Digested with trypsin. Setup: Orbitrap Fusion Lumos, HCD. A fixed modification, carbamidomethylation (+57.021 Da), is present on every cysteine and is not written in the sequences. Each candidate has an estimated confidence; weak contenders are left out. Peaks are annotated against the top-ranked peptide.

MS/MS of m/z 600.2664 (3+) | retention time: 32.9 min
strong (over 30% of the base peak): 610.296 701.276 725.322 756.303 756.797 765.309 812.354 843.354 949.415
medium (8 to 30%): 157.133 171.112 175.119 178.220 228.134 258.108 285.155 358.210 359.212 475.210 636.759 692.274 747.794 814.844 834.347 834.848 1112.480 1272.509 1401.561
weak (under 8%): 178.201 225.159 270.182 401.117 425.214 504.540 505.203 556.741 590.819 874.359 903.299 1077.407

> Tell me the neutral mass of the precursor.
Using (m/z − 1.00728) × 3, the mass is 1797.777 Da.

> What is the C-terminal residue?
R, arginine.

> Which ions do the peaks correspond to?
b2: 171.112
y1: 175.119
internal VQ: 228.134
internal QE: 258.108
b3: 270.182
internal GVQ: 285.155
y3: 425.214
y8^2+: 475.210
y9^2+: 556.741
y5: 610.296
y10^2+: 636.759
y11-18^2+: 692.274
y11^2+: 701.276
y6: 725.322
y12-18^2+: 756.303
y12-17^2+: 756.797
y12^2+: 765.309
y7: 812.354
y13^2+: 814.844
y14-18^2+: 834.347
y14-17^2+: 834.848
y14^2+: 843.354
y8: 949.415
y9: 1112.480
y10: 1272.509
y11: 1401.561

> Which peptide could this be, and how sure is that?
LGVQECYHSN(deam)GQSYR
Confidence: very strong, 99%

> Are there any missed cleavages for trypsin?
None.